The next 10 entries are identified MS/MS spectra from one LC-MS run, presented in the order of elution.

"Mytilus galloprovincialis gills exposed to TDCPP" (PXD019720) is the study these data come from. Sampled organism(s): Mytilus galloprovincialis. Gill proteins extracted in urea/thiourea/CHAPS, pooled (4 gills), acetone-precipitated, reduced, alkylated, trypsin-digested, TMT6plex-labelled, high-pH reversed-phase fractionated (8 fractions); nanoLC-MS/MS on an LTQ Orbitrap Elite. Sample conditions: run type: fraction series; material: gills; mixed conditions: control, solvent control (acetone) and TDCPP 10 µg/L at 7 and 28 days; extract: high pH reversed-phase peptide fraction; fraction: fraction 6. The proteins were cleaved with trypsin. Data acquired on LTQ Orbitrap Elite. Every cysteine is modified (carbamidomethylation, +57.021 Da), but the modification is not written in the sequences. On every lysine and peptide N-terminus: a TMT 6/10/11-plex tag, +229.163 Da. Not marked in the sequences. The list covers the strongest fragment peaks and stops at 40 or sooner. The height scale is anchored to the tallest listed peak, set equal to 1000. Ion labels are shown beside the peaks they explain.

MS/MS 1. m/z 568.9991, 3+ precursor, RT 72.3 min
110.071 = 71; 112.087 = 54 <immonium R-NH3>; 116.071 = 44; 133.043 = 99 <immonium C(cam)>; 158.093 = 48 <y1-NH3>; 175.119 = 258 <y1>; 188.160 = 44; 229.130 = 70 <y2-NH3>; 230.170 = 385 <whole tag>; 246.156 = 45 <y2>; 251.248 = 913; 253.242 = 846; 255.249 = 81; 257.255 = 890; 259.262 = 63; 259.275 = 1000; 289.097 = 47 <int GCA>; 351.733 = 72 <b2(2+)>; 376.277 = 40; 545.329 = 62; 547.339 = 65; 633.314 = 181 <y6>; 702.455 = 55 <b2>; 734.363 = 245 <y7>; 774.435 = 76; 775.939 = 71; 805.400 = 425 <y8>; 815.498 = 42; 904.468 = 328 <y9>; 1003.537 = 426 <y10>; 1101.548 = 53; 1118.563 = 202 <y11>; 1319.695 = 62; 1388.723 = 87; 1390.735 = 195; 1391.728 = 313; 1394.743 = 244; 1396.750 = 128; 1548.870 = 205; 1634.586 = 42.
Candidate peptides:
- KDVVATGCAVAR: 99%
Modified residues: only the fixed ones; Formula: C67[13C]8H131N19[15N]2O21S; Residues whose order the peaks leave open: G7-V10

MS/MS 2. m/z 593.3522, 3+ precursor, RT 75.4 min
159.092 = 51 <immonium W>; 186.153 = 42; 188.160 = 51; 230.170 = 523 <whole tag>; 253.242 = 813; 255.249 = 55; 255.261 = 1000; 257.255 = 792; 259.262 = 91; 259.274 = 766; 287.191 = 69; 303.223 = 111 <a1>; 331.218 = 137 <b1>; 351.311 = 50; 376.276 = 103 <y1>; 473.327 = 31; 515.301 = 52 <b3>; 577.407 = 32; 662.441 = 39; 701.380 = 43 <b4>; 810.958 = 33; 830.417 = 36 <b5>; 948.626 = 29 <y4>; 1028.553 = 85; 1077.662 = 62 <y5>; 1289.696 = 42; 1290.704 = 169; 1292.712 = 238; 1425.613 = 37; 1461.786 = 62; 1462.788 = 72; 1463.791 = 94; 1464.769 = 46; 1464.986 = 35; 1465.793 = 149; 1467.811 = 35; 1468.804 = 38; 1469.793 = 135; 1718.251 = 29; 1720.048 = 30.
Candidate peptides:
- TPSWEQSKK: 90%
Modified residues: only the fixed ones; Formula: C72[13C]12H135N16[15N]3O22; Residues whose order the peaks leave open: P2-S3, Q6-K8

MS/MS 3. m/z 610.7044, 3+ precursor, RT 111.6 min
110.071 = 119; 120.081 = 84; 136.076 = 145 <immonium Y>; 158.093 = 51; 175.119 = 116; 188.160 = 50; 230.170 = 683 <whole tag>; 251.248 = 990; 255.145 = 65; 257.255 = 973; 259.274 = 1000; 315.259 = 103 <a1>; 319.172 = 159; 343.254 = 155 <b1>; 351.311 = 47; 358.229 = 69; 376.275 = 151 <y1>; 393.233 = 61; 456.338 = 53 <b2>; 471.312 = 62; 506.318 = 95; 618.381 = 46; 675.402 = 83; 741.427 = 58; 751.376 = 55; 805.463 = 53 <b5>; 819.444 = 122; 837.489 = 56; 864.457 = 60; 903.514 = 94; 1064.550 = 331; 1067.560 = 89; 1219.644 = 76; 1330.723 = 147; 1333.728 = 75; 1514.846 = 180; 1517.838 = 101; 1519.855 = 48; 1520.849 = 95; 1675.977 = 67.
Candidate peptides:
- ILGYEYEKK: 90%
Modified residues: only the fixed ones; Formula: C78[13C]12H143N14[15N]3O22; Residues whose order the peaks leave open: G3-E5, Y6-K8

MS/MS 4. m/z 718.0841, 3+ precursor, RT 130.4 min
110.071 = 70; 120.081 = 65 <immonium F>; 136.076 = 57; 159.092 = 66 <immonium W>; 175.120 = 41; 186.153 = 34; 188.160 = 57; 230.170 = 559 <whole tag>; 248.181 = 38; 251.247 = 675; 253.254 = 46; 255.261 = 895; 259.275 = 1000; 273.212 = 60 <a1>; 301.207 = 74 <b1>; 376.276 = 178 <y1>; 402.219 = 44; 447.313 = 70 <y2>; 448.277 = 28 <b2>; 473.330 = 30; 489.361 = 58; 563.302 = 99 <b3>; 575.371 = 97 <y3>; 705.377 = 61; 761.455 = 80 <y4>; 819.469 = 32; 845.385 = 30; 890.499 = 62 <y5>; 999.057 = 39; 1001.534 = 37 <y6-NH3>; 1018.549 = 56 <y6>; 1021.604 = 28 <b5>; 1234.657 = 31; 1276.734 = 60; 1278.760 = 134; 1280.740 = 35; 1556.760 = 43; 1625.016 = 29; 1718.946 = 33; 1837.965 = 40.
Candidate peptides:
- AFDKTIQEWQAK: 99%
Modified residues: only the fixed ones; Formula: C91[13C]12H161N20[15N]3O26; Residues whose order the peaks leave open: K4-T5

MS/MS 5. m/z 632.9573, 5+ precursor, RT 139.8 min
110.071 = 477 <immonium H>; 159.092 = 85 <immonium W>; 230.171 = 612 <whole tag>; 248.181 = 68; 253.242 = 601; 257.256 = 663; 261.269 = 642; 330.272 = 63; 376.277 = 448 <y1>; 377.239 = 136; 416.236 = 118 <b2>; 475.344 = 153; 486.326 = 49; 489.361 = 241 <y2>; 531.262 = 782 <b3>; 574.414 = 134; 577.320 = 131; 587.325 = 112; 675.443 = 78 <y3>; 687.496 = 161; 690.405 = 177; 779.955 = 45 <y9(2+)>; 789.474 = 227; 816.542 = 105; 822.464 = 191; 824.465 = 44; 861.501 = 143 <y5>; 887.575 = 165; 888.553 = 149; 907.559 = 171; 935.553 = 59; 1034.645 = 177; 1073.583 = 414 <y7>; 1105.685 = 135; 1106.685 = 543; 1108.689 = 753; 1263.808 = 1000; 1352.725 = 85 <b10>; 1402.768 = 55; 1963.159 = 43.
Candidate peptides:
- ADDPLRPLMNIHQKPDGEWIK: 90%
Modified residues: only the fixed ones; Formula: C134[13C]12H233N34[15N]3O38S; Residues whose order the peaks leave open: A1-D2, P4-N10, I11-H12, Q13-K14, P15-D16, G17-E18

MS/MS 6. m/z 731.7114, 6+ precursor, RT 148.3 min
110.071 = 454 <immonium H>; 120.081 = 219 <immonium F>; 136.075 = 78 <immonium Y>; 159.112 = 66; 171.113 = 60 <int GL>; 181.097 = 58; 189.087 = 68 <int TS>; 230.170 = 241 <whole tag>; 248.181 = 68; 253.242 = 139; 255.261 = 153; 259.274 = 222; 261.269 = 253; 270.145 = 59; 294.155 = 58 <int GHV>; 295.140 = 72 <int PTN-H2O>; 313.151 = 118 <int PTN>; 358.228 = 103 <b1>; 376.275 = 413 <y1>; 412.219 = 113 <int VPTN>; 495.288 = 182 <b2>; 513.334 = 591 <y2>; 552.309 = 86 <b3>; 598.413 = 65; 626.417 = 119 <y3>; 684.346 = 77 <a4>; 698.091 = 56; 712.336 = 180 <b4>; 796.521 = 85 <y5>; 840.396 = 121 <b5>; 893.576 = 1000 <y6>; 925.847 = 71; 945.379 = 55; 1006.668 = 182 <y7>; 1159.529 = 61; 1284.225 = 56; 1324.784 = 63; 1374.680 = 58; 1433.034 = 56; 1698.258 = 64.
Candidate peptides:
- QHGCQFTSVVPTNVYGPHDNFNLEDGHVLPGLIHK: 90%
Modified residues: only the fixed ones; Formula: C191[13C]8H300N52[15N]2O56S; Residues whose order the peaks leave open: F6-V28, G31-L32

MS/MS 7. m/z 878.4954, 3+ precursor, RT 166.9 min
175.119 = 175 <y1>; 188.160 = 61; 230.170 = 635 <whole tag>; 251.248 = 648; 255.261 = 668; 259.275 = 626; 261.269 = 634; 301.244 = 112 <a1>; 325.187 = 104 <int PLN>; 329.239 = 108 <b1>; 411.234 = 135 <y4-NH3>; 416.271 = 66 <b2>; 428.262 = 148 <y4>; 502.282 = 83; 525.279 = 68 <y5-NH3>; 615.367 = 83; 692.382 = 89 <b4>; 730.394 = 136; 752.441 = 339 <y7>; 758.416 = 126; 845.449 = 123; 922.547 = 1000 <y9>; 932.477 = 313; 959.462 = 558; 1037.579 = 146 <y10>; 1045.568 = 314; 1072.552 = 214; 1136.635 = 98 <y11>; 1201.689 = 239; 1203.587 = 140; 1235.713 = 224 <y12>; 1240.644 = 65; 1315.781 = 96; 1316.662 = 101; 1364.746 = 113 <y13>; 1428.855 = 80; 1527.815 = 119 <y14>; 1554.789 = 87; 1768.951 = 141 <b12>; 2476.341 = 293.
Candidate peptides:
- VSFEGKYEVVDGLPLNPVGR: 99%
Modified residues: only the fixed ones; Formula: C115[13C]8H195N27[15N]2O34; Residues whose order the peaks leave open: F3-E4, G5-K6, P14-N16, P17-G19

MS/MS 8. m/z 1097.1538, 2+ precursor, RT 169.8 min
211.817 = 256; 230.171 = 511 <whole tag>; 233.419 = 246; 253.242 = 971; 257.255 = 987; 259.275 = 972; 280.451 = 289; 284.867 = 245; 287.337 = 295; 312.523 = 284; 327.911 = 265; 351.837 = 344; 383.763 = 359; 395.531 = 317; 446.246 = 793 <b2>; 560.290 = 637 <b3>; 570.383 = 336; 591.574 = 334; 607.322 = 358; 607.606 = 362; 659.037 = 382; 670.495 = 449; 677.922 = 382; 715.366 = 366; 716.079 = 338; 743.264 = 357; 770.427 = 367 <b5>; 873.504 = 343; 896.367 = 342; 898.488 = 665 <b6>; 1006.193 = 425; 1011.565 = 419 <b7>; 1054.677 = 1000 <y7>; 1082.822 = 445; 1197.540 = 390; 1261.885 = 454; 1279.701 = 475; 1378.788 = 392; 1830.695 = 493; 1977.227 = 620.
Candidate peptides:
- TDNPIQLQPQLINLK: 90%
Modified residues: only the fixed ones; Formula: C93[13C]8H171N23[15N]2O28; Residues whose order the peaks leave open: T1-D2, P4-I5, P9-K15

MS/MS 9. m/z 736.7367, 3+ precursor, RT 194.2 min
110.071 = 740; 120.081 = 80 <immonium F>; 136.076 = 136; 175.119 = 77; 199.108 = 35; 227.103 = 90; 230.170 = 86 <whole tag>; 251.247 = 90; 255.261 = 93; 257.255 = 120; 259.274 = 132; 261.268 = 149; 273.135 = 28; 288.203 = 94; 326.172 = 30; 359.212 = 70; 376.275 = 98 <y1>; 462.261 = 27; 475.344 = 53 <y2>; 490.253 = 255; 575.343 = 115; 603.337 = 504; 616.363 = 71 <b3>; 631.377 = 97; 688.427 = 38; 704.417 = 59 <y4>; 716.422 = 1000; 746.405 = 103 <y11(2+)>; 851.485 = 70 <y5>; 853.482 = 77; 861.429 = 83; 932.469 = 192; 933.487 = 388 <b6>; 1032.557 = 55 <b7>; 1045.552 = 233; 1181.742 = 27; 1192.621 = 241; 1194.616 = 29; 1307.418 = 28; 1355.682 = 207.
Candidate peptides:
- ISWTTDVPEVFNDVK: 99%
Modified residues: only the fixed ones; Formula: C96[13C]8H160N20[15N]2O30; Residues whose order the peaks leave open: I1-W3, T5-D6, P8-V10, N12-D13

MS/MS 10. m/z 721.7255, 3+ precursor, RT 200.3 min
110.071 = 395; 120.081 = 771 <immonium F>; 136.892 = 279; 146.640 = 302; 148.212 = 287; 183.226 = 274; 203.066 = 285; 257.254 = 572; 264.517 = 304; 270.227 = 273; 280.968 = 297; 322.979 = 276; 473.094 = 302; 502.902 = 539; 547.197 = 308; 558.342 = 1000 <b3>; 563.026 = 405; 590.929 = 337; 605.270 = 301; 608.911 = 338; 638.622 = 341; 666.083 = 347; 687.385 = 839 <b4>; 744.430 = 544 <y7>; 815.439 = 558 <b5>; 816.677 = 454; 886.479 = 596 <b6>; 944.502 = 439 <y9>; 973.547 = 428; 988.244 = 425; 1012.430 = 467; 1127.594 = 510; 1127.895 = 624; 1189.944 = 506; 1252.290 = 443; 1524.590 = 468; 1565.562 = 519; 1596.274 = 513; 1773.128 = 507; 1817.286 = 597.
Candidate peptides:
- TNLEQAFSVAESQLGIAR: 90%
Modified residues: only the fixed ones; Formula: C91[13C]4H156N25[15N]O31; Residues whose order the peaks leave open: T1-L3, F7-V9, A10-E11, S12-R18